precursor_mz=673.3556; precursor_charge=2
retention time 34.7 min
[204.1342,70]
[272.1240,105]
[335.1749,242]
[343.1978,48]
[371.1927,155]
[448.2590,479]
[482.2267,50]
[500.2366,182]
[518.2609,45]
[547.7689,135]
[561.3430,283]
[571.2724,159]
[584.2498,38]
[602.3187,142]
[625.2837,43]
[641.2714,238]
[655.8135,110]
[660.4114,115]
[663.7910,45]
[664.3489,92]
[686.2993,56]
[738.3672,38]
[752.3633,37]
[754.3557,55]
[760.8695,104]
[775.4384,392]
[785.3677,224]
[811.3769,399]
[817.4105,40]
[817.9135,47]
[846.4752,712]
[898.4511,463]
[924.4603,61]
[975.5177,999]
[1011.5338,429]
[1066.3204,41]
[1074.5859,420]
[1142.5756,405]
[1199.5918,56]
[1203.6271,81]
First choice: AAEVEADVILMGK
Estimated probability: 99%
Mods: none
Theoretical neutral mass: 1344.6959 Da
Precursor error: +0.6 ppm
Backbone bonds with an ion: 11 of 12
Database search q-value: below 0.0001
Source protein: Uridylate kinase (pyrH, P65935)
Location: 151-163
Observed mass: 1344.697 Da
Peaks accounted for:
mz,ion
975.5177,y9
846.4752,y8
448.2590,y4
898.4511,b9
1011.5338,b10
1074.5859,y10
1142.5756,b11
775.4384,y7
561.3430,y5
335.1749,y3
785.3677,b8
500.2366,b5
571.2724,b6
371.1927,b4
602.3187,y11++
660.4114,y6
272.1240,b3
664.3489,parent-H2O++
1203.6271,y11
204.1342,y2
686.2993,b7
1199.5918,b12
482.2267,b5-H2O
343.1978,a4

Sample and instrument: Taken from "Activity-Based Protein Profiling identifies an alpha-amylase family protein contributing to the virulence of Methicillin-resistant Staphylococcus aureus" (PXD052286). The sample comes from Staphylococcus aureus. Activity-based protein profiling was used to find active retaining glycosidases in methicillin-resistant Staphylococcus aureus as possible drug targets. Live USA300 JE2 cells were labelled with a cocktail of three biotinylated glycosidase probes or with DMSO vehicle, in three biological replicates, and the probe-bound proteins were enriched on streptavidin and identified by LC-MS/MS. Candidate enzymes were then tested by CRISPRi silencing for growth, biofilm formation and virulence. Sample details: strain: USA300 JE2; material: cells; medium: tryptic soy agar with 100 mM MgCl2; time: 24 h growth; extract: streptavidin enrichment of probe-labelled proteins. Enzyme: trypsin. Instrument = LTQ Orbitrap; fragmentation = CID.